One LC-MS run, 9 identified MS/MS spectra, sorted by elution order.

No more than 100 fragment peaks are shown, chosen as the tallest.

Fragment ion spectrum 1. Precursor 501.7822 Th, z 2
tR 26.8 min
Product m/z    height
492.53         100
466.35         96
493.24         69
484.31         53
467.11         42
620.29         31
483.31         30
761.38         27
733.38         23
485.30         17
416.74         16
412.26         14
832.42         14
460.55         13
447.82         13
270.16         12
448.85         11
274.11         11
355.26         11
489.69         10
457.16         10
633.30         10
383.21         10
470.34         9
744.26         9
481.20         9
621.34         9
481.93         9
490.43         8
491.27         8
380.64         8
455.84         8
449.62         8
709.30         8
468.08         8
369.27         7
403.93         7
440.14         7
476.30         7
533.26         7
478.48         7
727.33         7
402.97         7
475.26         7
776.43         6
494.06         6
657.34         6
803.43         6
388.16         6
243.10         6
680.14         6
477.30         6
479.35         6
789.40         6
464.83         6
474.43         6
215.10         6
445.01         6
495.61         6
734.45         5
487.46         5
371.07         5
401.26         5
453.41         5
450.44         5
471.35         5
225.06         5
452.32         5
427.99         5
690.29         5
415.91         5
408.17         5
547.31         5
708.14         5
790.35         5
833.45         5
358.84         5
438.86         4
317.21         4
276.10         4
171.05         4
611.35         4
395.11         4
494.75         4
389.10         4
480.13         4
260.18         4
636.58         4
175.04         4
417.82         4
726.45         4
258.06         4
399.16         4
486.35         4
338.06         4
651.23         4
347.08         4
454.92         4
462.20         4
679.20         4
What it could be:
  VAVLSQETR (fairly confident)
Monoisotopic mass: 1001.5506 Da
Fragment annotation: [(175.04, "y(1)"), (276.10, "y(2)"), (533.26, "y(4)"), (620.29, "y(5)"), (733.38, "y(6)"), (832.42, "y(7)"), (416.74, "y(7)++"), (171.05, "b(2)"), (270.16, "b(3)"), (383.21, "b(4)"), (470.34, "b(5)"), (727.33, "b(7)"), (388.16, "y(3)-NH3"), (355.26, "a(4)"), (492.53, "precursor-H2O++"), (621.34, "y(5) iso1"), (734.45, "y(6) iso1"), (833.45, "y(7) iso1")]

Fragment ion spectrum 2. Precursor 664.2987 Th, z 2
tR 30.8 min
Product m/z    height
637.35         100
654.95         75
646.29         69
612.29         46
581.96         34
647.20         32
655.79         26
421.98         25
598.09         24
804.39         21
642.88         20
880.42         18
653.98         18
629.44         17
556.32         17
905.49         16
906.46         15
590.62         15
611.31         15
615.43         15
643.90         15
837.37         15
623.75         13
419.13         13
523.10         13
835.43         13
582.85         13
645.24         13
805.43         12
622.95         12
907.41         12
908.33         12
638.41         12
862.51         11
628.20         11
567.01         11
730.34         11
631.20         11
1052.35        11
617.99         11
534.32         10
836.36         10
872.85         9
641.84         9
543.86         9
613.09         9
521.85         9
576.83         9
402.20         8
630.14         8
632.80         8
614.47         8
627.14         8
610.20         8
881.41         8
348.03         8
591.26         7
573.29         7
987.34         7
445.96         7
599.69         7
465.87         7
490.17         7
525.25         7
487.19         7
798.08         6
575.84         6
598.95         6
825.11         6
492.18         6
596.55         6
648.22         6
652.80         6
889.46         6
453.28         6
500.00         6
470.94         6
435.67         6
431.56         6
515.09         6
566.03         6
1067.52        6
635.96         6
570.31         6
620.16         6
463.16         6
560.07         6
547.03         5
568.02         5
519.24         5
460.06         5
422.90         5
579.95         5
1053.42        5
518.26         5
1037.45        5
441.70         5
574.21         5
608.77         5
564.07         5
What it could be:
  YPSHIGPQGDQE (fairly confident)
Monoisotopic mass: 1326.5840 Da
Fragment annotation: [(730.34, "y(7)"), (1067.52, "y(10)"), (534.32, "y(10)++"), (348.03, "b(3)"), (598.09, "b(5)"), (880.42, "b(8)"), (1052.35, "b(10)"), (637.35, "b(6)-H2O"), (570.31, "a(5)"), (654.95, "precursor-H2O++"), (598.95, "b(5) iso1"), (638.41, "b(6)-H2O iso1"), (881.41, "b(8) iso1"), (1053.42, "b(10) iso1")]

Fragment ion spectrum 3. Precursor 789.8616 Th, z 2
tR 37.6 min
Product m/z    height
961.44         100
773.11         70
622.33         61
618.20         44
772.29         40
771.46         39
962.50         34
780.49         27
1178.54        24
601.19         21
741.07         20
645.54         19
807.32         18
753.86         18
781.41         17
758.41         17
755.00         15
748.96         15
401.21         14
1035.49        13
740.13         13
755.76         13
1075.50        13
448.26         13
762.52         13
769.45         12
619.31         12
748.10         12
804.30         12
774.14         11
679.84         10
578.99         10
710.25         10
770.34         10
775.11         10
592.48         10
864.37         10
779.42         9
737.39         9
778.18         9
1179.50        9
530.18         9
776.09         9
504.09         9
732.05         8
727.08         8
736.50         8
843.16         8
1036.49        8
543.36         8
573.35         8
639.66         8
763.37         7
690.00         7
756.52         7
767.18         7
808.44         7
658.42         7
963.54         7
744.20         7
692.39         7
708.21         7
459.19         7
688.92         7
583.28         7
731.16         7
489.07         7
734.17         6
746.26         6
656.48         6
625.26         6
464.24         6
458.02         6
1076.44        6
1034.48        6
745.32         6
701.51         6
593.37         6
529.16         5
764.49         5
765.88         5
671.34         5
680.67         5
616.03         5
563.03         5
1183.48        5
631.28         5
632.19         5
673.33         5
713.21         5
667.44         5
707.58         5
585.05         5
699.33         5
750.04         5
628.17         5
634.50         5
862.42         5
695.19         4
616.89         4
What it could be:
  GYDPANPGPPPDPER (confident)
Monoisotopic mass: 1577.7110 Da
Fragment annotation: [(401.21, "y(3)"), (710.25, "y(6)"), (807.32, "y(7)"), (864.37, "y(8)"), (961.44, "y(9)"), (1075.50, "y(10)"), (622.33, "y(12)++"), (679.84, "y(13)++"), (504.09, "b(5)"), (618.20, "b(6)"), (772.29, "b(8)"), (1178.54, "b(12)"), (692.39, "y(6)-H2O"), (601.19, "b(6)-NH3"), (1035.49, "a(11)"), (619.31, "b(6) iso1"), (808.44, "y(7) iso1"), (962.50, "y(9) iso1"), (1076.44, "y(10) iso1"), (1179.50, "b(12) iso1")]

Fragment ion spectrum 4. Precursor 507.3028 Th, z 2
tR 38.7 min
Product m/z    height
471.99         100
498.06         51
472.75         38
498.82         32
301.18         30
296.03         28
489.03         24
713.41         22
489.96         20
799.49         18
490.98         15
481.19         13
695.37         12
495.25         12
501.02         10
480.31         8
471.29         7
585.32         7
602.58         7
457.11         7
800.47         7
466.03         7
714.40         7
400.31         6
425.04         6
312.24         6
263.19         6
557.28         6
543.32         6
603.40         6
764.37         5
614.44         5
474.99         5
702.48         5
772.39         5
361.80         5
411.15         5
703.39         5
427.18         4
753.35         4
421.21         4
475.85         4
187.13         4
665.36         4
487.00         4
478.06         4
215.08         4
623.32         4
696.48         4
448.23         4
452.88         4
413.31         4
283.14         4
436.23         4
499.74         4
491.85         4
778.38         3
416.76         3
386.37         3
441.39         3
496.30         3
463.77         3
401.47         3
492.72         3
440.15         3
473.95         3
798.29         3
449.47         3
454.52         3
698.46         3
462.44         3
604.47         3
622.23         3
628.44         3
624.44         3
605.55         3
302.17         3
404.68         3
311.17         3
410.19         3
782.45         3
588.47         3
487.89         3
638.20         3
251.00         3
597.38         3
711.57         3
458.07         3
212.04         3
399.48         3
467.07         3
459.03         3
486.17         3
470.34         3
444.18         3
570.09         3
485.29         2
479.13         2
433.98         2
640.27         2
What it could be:
  TLTLQGVPGK (fairly confident)
Monoisotopic mass: 1012.5917 Da
Fragment annotation: [(301.18, "y(3)"), (585.32, "y(6)"), (799.49, "y(8)"), (215.08, "b(2)"), (557.28, "b(5)"), (614.44, "b(6)"), (713.41, "b(7)"), (695.37, "b(7)-H2O"), (498.06, "precursor-H2O++"), (714.40, "b(7) iso1"), (800.47, "y(8) iso1")]

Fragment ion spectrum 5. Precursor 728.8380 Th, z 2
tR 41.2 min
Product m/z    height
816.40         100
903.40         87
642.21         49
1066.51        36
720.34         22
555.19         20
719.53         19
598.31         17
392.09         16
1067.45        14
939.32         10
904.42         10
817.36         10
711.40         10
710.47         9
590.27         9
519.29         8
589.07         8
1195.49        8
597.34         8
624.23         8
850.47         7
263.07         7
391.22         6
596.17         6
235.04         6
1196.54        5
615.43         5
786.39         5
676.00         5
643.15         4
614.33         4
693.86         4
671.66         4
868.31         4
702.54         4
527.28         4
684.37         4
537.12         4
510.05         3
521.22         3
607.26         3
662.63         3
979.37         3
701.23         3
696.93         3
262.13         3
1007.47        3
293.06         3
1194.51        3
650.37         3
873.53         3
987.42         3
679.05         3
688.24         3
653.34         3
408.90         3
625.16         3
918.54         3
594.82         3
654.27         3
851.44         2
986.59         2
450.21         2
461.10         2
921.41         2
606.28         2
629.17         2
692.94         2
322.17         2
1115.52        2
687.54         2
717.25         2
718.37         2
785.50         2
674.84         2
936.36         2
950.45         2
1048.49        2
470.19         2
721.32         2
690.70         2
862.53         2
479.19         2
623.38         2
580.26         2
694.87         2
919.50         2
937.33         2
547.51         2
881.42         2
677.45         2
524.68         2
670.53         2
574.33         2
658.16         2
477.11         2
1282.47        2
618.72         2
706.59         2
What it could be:
  YVNTEEAEAQFR (fairly confident)
Monoisotopic mass: 1455.6630 Da
Fragment annotation: [(322.17, "y(2)"), (521.22, "y(4)"), (650.37, "y(5)"), (850.47, "y(7)"), (1194.51, "y(10)"), (263.07, "b(2)"), (607.26, "b(5)"), (1007.47, "b(9)"), (461.10, "b(4)-NH3"), (590.27, "b(5)-NH3"), (235.04, "a(2)"), (589.07, "b(5)-H2O or y(10)-H2O++"), (851.44, "y(7) iso1")]

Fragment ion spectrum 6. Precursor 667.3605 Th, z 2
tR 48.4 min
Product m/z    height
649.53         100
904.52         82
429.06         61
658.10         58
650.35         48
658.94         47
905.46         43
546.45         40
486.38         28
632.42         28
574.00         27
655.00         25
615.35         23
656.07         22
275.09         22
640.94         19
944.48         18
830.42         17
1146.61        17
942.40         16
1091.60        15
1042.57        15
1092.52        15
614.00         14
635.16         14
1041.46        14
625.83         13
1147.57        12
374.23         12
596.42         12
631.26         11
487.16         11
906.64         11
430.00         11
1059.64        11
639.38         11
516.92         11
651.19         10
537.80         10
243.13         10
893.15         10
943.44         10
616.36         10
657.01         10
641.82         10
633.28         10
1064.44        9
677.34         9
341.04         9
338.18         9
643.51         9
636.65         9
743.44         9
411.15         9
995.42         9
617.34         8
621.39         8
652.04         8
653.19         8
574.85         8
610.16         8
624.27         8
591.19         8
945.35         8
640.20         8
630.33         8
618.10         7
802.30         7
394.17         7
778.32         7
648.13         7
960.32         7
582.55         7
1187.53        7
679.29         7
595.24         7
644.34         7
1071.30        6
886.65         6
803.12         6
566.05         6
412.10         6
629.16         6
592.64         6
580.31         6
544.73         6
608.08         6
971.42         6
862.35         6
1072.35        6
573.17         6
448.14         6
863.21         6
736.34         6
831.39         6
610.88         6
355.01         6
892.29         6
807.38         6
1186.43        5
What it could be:
  ELFNSQQIVGAK (confident)
Monoisotopic mass: 1332.7038 Da
Fragment annotation: [(275.09, "y(3)"), (374.23, "y(4)"), (615.35, "y(6)"), (743.44, "y(7)"), (830.42, "y(8)"), (944.48, "y(9)"), (1091.60, "y(10)"), (546.45, "y(10)++"), (243.13, "b(2)"), (591.19, "b(5)"), (960.32, "b(8)"), (1059.64, "b(9)"), (1187.53, "b(11)"), (573.17, "b(5)-H2O"), (942.40, "b(8)-H2O"), (1041.46, "b(9)-H2O"), (1042.57, "b(9)-NH3"), (658.10, "precursor-H2O++"), (616.36, "y(6) iso1"), (831.39, "y(8) iso1"), (945.35, "y(9) iso1")]

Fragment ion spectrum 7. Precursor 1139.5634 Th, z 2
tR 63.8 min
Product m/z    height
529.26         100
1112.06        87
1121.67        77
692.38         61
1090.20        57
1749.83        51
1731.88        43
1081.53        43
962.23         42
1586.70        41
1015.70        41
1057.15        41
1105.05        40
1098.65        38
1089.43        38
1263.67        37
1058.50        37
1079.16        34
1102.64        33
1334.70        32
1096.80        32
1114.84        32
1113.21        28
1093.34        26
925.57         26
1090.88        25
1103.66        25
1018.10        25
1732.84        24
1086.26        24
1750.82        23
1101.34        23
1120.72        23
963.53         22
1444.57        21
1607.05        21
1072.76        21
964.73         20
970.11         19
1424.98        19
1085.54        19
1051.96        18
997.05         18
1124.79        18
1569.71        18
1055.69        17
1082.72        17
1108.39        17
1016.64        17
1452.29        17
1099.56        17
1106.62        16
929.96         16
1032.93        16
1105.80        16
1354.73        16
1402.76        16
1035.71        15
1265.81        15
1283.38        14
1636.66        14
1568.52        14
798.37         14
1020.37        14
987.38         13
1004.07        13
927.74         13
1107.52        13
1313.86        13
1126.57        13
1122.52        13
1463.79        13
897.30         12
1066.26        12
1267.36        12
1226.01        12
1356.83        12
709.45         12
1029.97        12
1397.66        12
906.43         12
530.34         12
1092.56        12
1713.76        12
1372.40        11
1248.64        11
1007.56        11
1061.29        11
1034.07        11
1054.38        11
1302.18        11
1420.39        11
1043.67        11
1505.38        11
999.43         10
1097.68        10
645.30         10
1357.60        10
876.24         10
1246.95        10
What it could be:
  VEASSIDLEAGNGETLYPGISR (fairly confident)
Monoisotopic mass: 2277.1125 Da
Fragment annotation: [(529.26, "y(5)"), (692.38, "y(6)"), (906.43, "y(8)"), (1092.56, "y(10)"), (1263.67, "y(12)"), (1334.70, "y(13)"), (1463.79, "y(14)"), (1090.20, "y(21)++"), (1015.70, "b(10)"), (1586.70, "b(16)"), (1749.83, "b(17)"), (1569.71, "b(16)-NH3"), (530.34, "y(5) iso1"), (1016.64, "b(10) iso1"), (1750.82, "b(17) iso1")]

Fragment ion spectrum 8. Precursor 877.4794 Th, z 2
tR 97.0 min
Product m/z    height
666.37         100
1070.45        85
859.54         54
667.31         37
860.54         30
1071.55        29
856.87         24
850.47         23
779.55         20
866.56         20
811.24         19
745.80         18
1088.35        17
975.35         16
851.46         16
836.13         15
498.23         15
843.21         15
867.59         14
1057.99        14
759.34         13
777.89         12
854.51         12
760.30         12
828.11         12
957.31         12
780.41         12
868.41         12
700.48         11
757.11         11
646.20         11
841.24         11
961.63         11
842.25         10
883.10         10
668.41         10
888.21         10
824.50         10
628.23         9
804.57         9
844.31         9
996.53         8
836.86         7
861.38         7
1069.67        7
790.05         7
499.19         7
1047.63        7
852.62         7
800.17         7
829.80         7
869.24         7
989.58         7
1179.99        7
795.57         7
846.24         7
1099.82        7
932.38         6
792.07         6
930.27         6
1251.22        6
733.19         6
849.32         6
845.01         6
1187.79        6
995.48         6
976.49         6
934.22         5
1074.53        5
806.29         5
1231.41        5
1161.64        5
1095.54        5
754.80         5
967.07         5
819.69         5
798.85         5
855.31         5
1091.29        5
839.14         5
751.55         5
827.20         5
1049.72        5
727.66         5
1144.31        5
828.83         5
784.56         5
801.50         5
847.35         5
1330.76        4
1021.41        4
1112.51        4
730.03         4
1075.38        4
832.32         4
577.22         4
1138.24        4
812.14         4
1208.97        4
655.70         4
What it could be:
  (ac)-AAAASTMLESLPAPLLR (fairly confident)
Monoisotopic mass: 1752.9444 Da
Fragment annotation: [(498.23, "y(4)"), (666.37, "y(6)"), (779.55, "y(7)"), (866.56, "y(8)"), (995.48, "y(9)"), (646.20, "b(7)"), (759.34, "b(8)"), (888.21, "b(9)"), (975.35, "b(10)"), (1088.35, "b(11)"), (628.23, "b(7)-H2O"), (957.31, "b(10)-H2O"), (1070.45, "b(11)-H2O"), (667.31, "y(6) iso1"), (780.41, "y(7) iso1"), (867.59, "y(8) iso1"), (976.49, "b(10) iso1"), (1071.55, "b(11)-H2O iso1")]

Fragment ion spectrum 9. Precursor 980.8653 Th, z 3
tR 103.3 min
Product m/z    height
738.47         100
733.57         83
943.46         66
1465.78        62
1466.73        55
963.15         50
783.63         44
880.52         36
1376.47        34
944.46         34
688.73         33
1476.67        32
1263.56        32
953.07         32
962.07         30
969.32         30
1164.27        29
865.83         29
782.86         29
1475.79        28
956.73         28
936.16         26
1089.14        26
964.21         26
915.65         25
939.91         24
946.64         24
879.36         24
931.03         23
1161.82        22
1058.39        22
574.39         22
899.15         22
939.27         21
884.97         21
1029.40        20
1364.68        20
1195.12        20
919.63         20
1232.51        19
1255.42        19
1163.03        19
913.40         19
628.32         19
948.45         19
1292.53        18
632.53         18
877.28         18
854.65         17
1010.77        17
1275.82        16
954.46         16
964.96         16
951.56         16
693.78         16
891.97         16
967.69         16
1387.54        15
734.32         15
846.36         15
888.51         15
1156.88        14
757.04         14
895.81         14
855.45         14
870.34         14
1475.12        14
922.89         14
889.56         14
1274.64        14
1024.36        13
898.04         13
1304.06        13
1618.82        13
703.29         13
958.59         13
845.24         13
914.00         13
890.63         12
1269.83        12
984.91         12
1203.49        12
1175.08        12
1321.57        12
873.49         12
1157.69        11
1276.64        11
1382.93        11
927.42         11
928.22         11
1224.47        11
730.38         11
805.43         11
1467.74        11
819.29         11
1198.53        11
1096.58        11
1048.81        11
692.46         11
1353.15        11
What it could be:
  NYLQDQLLGFALVPLPDVVAAEGGTLAR (fairly confident)
Monoisotopic mass: 2939.5757 Da
Fragment annotation: [(574.39, "y(6)"), (703.29, "y(7)"), (944.46, "y(10)"), (1465.78, "y(15)"), (733.57, "y(15)++"), (782.86, "y(16)++"), (948.45, "y(19)++"), (1275.82, "y(25)++"), (1263.56, "b(11)"), (1475.79, "b(13)"), (738.47, "b(13)++"), (891.97, "b(16)++"), (1048.81, "b(19)++"), (927.42, "y(10)-NH3"), (1466.73, "y(15) iso1")]

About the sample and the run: Proteolytic enzyme: trypsin. The data were collected using CID fragmentation. Fragment masses are of low resolution, good to about 0.5 m/z.